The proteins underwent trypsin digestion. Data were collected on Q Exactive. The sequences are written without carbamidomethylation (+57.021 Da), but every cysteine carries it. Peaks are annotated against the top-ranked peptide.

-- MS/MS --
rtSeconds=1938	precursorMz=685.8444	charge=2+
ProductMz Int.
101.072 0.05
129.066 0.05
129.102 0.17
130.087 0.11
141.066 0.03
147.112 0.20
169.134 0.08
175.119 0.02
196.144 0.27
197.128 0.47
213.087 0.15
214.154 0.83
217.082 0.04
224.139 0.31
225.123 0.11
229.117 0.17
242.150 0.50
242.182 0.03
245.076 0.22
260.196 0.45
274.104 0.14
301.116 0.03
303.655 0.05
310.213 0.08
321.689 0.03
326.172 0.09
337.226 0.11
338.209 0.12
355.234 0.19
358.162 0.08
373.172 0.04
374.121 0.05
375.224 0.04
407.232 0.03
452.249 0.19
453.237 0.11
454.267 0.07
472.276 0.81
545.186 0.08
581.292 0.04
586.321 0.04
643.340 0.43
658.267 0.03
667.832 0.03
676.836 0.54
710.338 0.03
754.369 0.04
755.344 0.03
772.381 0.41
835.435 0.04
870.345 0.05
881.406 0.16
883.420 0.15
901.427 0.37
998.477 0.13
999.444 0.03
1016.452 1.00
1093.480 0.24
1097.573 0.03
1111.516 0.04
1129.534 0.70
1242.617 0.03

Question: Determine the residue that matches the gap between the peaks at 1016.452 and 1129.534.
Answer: The gap amounts to 113.082; the matching residue is leucine or isoleucine (L/I) at residue mass 113.084.

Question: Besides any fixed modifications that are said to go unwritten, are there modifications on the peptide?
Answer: Modifications to report: none.

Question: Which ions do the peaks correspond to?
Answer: 101.072 [a1] | 129.102 [y1-H2O] | 130.087 [y1-NH3] | 147.112 [y1] | 213.087 [int. PD] | 214.154 [a2] | 217.082 [int. DE-CO] | 224.139 [b2-H2O] | 225.123 [b2-NH3] | 229.117 [int. ID] | 242.150 [b2] | 245.076 [int. DE] | 260.196 [y2] | 301.116 [int. EGN] | 326.172 [int. PDL] | 337.226 [b3-H2O] | 338.209 [b3-NH3] | 355.234 [b3] | 358.162 [int. IDE] | 374.121 [int. DEE] | 375.224 [y3] | 452.249 [b4-H2O] | 453.237 [b4-NH3] | 454.267 [y4-H2O] | 472.276 [y4] | 581.292 [b5-H2O] | 586.321 [y5] | 643.340 [y6] | 676.836 [precursor-H2O++] | 710.338 [b6-H2O] | 754.369 [y7-H2O] | 772.381 [y7] | 881.406 [b8-H2O] | 883.420 [y8-H2O] | 901.427 [y8] | 1016.452 [y9] | 1093.480 [b10-H2O] | 1111.516 [y10-H2O] | 1129.534 [y10] | 1242.617 [y11]

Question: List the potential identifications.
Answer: QLIDEEGNPDLK, 99%